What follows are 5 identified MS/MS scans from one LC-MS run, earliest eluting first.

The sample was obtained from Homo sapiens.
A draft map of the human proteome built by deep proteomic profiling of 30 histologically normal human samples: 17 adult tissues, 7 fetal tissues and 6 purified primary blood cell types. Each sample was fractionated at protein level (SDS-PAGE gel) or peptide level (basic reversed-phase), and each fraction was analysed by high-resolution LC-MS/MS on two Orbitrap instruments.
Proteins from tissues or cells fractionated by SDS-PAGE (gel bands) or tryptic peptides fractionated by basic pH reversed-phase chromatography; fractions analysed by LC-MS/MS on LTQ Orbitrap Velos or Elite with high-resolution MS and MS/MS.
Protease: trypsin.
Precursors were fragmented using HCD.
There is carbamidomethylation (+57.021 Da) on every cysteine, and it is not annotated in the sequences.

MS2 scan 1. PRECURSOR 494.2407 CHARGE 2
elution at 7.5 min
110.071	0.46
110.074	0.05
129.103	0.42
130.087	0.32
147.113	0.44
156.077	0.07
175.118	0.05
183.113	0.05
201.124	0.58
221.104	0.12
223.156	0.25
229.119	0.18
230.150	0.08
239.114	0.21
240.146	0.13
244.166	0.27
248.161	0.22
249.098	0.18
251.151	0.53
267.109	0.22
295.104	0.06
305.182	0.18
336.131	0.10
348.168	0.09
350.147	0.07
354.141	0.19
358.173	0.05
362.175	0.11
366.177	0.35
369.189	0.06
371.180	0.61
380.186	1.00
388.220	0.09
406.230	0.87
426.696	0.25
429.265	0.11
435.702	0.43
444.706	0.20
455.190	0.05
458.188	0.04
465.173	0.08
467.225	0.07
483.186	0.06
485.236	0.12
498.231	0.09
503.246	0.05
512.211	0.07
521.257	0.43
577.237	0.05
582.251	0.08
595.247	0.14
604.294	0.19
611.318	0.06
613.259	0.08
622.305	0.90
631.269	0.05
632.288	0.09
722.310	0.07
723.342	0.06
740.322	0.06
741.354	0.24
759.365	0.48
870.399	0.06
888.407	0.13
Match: VEHTN(+0.98)TGTK
Est. probability: 99%
Formula: C40H66N12O17
Theoretical neutral mass: 986.4669 Da
Order not shown by the fragments: none
Fragment matches:
110.071	0.46 = H immonium
110.074	0.05 = unknown
129.103	0.42 = y1-18
130.087	0.32 = y1-17
147.113	0.44 = y1
156.077	0.07 = unknown
175.118	0.05 = unknown
183.113	0.05 = unknown
201.124	0.58 = a2
221.104	0.12 = HT-18 internal
223.156	0.25 = unknown
229.119	0.18 = b2
230.150	0.08 = y2-18
239.114	0.21 = HT internal
240.146	0.13 = unknown
244.166	0.27 = unknown
248.161	0.22 = y2
249.098	0.18 = EH-18 internal
251.151	0.53 = unknown
267.109	0.22 = EH internal
295.104	0.06 = unknown
305.182	0.18 = y3
336.131	0.10 = HTN(+0.98)-18 internal
348.168	0.09 = b3-18
350.147	0.07 = unknown
354.141	0.19 = HTN(+0.98) internal
358.173	0.05 = unknown
362.175	0.11 = unknown
366.177	0.35 = b3
369.189	0.06 = unknown
371.180	0.61 = y7-18^2+
380.186	1.00 = y7^2+
388.220	0.09 = y4-18
406.230	0.87 = y4
426.696	0.25 = unknown
429.265	0.11 = unknown
435.702	0.43 = y8-18^2+
444.706	0.20 = y8^2+
455.190	0.05 = HTN(+0.98)T internal
458.188	0.04 = unknown
465.173	0.08 = unknown
467.225	0.07 = b4
483.186	0.06 = EHTN(+0.98) internal
485.236	0.12 = precursor-18^2+
498.231	0.09 = unknown
503.246	0.05 = y5-18
512.211	0.07 = unknown
521.257	0.43 = y5
577.237	0.05 = unknown
582.251	0.08 = b5
595.247	0.14 = unknown
604.294	0.19 = y6-18
611.318	0.06 = unknown
613.259	0.08 = unknown
622.305	0.90 = y6
631.269	0.05 = unknown
632.288	0.09 = unknown
722.310	0.07 = b7-18
723.342	0.06 = unknown
740.322	0.06 = b7
741.354	0.24 = y7-18
759.365	0.48 = y7
870.399	0.06 = y8-18
888.407	0.13 = y8

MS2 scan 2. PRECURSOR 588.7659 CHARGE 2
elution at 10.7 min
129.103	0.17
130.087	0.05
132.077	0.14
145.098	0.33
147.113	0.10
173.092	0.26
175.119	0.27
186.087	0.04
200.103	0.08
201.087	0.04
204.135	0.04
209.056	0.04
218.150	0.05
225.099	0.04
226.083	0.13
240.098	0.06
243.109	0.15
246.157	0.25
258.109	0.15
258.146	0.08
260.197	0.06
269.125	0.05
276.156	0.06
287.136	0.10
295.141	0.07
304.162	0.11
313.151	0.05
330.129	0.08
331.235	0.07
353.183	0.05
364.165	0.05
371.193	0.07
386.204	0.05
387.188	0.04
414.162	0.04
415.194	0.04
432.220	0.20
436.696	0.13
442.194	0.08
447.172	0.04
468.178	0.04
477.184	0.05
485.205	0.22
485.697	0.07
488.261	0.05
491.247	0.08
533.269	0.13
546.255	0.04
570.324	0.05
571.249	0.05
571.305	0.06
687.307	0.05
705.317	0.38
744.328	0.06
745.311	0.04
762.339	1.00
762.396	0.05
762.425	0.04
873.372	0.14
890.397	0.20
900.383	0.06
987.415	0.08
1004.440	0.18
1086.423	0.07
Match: TANQGN(+0.98)GTGEAR
Est. probability: 99%
Formula: C44H73N17O21
Theoretical neutral mass: 1175.5167 Da
Order not shown by the fragments: T1-A2, N6-G7, G9-E10
Fragment matches:
129.103	0.17 = unknown
130.087	0.05 = unknown
132.077	0.14 = unknown
145.098	0.33 = a2
147.113	0.10 = unknown
173.092	0.26 = b2
175.119	0.27 = y1
186.087	0.04 = AN internal
200.103	0.08 = unknown
201.087	0.04 = EA internal
204.135	0.04 = unknown
209.056	0.04 = unknown
218.150	0.05 = unknown
225.099	0.04 = unknown
226.083	0.13 = unknown
240.098	0.06 = GEA-18 internal
243.109	0.15 = NQ internal
246.157	0.25 = y2
258.109	0.15 = GEA internal
258.146	0.08 = unknown
260.197	0.06 = unknown
269.125	0.05 = b3-18
276.156	0.06 = unknown
287.136	0.10 = b3
295.141	0.07 = unknown
304.162	0.11 = unknown
313.151	0.05 = unknown
330.129	0.08 = unknown
331.235	0.07 = unknown
353.183	0.05 = unknown
364.165	0.05 = unknown
371.193	0.07 = unknown
386.204	0.05 = unknown
387.188	0.04 = unknown
414.162	0.04 = unknown
415.194	0.04 = b4
432.220	0.20 = y4
436.696	0.13 = y9-18^2+
442.194	0.08 = unknown
447.172	0.04 = unknown
468.178	0.04 = unknown
477.184	0.05 = unknown
485.205	0.22 = unknown
485.697	0.07 = unknown
488.261	0.05 = unknown
491.247	0.08 = unknown
533.269	0.13 = y5
546.255	0.04 = unknown
570.324	0.05 = unknown
571.249	0.05 = unknown
571.305	0.06 = unknown
687.307	0.05 = y7-18
705.317	0.38 = y7
744.328	0.06 = y8-18
745.311	0.04 = b8
762.339	1.00 = y8
762.396	0.05 = unknown
762.425	0.04 = unknown
873.372	0.14 = y9-17
890.397	0.20 = y9
900.383	0.06 = unknown
987.415	0.08 = y10-17
1004.440	0.18 = y10
1086.423	0.07 = unknown

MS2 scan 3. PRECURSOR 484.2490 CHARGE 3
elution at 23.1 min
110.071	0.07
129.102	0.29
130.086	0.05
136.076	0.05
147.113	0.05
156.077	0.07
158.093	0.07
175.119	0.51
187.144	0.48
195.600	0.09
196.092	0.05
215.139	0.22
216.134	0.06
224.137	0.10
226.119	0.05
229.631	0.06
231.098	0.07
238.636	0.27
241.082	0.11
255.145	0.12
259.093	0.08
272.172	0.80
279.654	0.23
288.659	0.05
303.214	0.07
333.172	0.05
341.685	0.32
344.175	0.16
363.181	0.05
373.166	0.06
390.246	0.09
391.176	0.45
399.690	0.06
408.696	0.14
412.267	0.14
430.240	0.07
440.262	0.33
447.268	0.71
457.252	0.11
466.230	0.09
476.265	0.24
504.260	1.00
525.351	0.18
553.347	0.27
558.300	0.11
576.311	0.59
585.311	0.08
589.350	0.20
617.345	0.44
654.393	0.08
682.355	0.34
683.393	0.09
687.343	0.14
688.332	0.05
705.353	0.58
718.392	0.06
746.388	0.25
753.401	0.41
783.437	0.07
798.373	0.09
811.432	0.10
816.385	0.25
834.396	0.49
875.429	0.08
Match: RM(+15.99)SLIEEEGSKR
Est. probability: 99%
Formula: C58H103N19O22S
Theoretical neutral mass: 1449.7246 Da
Order not shown by the fragments: R1-S3
Fragment matches:
110.071	0.07 = unknown
129.102	0.29 = unknown
130.086	0.05 = unknown
136.076	0.05 = unknown
147.113	0.05 = unknown
156.077	0.07 = unknown
158.093	0.07 = y1-17
175.119	0.51 = y1
187.144	0.48 = unknown
195.600	0.09 = unknown
196.092	0.05 = b3^2+
215.139	0.22 = unknown
216.134	0.06 = SK internal
224.137	0.10 = y4^2+
226.119	0.05 = unknown
229.631	0.06 = unknown
231.098	0.07 = EE-28 internal
238.636	0.27 = unknown
241.082	0.11 = EE-18 internal
255.145	0.12 = unknown
259.093	0.08 = EE internal
272.172	0.80 = unknown
279.654	0.23 = y5-18^2+
288.659	0.05 = y5^2+
303.214	0.07 = y2
333.172	0.05 = unknown
341.685	0.32 = unknown
344.175	0.16 = y6-18^2+
363.181	0.05 = a3
373.166	0.06 = b3-18
390.246	0.09 = y3
391.176	0.45 = b3
399.690	0.06 = unknown
408.696	0.14 = y7-18^2+
412.267	0.14 = unknown
430.240	0.07 = y4-17
440.262	0.33 = b4-64
447.268	0.71 = y4
457.252	0.11 = unknown
466.230	0.09 = unknown
476.265	0.24 = a4
504.260	1.00 = b4
525.351	0.18 = unknown
553.347	0.27 = b5-64
558.300	0.11 = y5-18
576.311	0.59 = y5
585.311	0.08 = unknown
589.350	0.20 = a5
617.345	0.44 = b5
654.393	0.08 = unknown
682.355	0.34 = unknown
683.393	0.09 = unknown
687.343	0.14 = y6-18
688.332	0.05 = y6-17
705.353	0.58 = y6
718.392	0.06 = a6
746.388	0.25 = b6
753.401	0.41 = unknown
783.437	0.07 = unknown
798.373	0.09 = unknown
811.432	0.10 = b7-64
816.385	0.25 = y7-18
834.396	0.49 = y7
875.429	0.08 = b7

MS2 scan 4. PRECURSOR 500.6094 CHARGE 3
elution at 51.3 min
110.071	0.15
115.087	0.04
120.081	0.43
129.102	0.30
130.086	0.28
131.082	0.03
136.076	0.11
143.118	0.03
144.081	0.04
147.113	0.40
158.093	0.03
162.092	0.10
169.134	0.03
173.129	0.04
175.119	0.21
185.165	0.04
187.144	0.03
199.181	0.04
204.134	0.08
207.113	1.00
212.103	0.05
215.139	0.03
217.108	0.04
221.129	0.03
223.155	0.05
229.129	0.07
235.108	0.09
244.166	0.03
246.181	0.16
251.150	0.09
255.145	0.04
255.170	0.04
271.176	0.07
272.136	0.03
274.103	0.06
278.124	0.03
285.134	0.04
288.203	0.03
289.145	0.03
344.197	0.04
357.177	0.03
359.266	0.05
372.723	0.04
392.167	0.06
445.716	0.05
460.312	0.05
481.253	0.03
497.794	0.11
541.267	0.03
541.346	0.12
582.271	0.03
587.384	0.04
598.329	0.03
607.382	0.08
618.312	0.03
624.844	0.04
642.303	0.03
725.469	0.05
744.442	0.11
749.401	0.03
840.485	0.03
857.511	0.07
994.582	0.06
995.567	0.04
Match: SFN(+0.98)RHLHFTLVK
Est. probability: 98%
Formula: C70H106N20O17
Theoretical neutral mass: 1498.8045 Da
Order not shown by the fragments: S1-F2, N3-R4, H5-L6
Fragment matches:
110.071	0.15 = H immonium
115.087	0.04 = unknown
120.081	0.43 = F immonium
129.102	0.30 = y1-18
130.086	0.28 = y1-17
131.082	0.03 = unknown
136.076	0.11 = unknown
143.118	0.03 = unknown
144.081	0.04 = unknown
147.113	0.40 = y1
158.093	0.03 = unknown
162.092	0.10 = unknown
169.134	0.03 = unknown
173.129	0.04 = unknown
175.119	0.21 = unknown
185.165	0.04 = unknown
187.144	0.03 = TL-28 internal
199.181	0.04 = unknown
204.134	0.08 = unknown
207.113	1.00 = a2
212.103	0.05 = unknown
215.139	0.03 = TL internal
217.108	0.04 = unknown
221.129	0.03 = unknown
223.155	0.05 = HL-28 internal
229.129	0.07 = unknown
235.108	0.09 = b2
244.166	0.03 = unknown
246.181	0.16 = y2
251.150	0.09 = HL internal
255.145	0.04 = unknown
255.170	0.04 = unknown
271.176	0.07 = unknown
272.136	0.03 = N(+0.98)R internal
274.103	0.06 = unknown
278.124	0.03 = unknown
285.134	0.04 = HF internal
288.203	0.03 = unknown
289.145	0.03 = unknown
344.197	0.04 = unknown
357.177	0.03 = unknown
359.266	0.05 = y3
372.723	0.04 = y6^2+
392.167	0.06 = unknown
445.716	0.05 = unknown
460.312	0.05 = y4
481.253	0.03 = unknown
497.794	0.11 = y8^2+
541.267	0.03 = unknown
541.346	0.12 = unknown
582.271	0.03 = unknown
587.384	0.04 = unknown
598.329	0.03 = unknown
607.382	0.08 = y5
618.312	0.03 = unknown
624.844	0.04 = y10-17^2+
642.303	0.03 = unknown
725.469	0.05 = unknown
744.442	0.11 = y6
749.401	0.03 = unknown
840.485	0.03 = unknown
857.511	0.07 = unknown
994.582	0.06 = y8
995.567	0.04 = unknown

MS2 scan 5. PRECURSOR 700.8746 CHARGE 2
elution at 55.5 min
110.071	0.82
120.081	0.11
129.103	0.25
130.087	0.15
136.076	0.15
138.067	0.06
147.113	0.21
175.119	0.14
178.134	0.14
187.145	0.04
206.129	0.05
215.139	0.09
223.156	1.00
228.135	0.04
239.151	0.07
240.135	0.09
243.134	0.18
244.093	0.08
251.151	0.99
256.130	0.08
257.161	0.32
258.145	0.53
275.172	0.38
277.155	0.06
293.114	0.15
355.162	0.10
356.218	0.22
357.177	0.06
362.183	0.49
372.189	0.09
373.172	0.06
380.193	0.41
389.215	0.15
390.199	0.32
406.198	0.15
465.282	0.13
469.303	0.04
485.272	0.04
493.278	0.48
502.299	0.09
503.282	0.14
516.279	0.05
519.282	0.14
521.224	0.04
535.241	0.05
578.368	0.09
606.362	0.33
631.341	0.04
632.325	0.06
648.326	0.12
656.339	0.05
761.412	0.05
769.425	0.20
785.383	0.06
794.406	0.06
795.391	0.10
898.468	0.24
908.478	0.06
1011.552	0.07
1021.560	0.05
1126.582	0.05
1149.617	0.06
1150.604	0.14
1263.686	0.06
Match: HLEIIYEIN(+0.98)QK
Est. probability: 99%
Formula: C64H101N15O20
Theoretical neutral mass: 1399.7347 Da
Order not shown by the fragments: none
Fragment matches:
110.071	0.82 = H immonium
120.081	0.11 = unknown
129.103	0.25 = y1-18
130.087	0.15 = y1-17
136.076	0.15 = Y immonium
138.067	0.06 = unknown
147.113	0.21 = y1
175.119	0.14 = unknown
178.134	0.14 = unknown
187.145	0.04 = unknown
206.129	0.05 = unknown
215.139	0.09 = LE-28 internal
223.156	1.00 = a2
228.135	0.04 = unknown
239.151	0.07 = unknown
240.135	0.09 = unknown
243.134	0.18 = LE internal
244.093	0.08 = N(+0.98)Q internal
251.151	0.99 = b2
256.130	0.08 = unknown
257.161	0.32 = y2-18
258.145	0.53 = y2-17
275.172	0.38 = y2
277.155	0.06 = IY internal
293.114	0.15 = YE internal
355.162	0.10 = unknown
356.218	0.22 = LEI internal
357.177	0.06 = IN(+0.98)Q internal
362.183	0.49 = b3-18
372.189	0.09 = y3-18
373.172	0.06 = y3-17
380.193	0.41 = b3
389.215	0.15 = unknown
390.199	0.32 = y3
406.198	0.15 = IYE internal
465.282	0.13 = a4
469.303	0.04 = LEII internal
485.272	0.04 = y4-18
493.278	0.48 = b4
502.299	0.09 = unknown
503.282	0.14 = y4
516.279	0.05 = unknown
519.282	0.14 = EIIY internal
521.224	0.04 = YEIN(+0.98) internal
535.241	0.05 = unknown
578.368	0.09 = a5
606.362	0.33 = b5
631.341	0.04 = unknown
632.325	0.06 = y5
648.326	0.12 = unknown
656.339	0.05 = unknown
761.412	0.05 = unknown
769.425	0.20 = b6
785.383	0.06 = unknown
794.406	0.06 = unknown
795.391	0.10 = y6
898.468	0.24 = b7
908.478	0.06 = y7
1011.552	0.07 = b8
1021.560	0.05 = y8
1126.582	0.05 = b9
1149.617	0.06 = unknown
1150.604	0.14 = y9
1263.686	0.06 = y10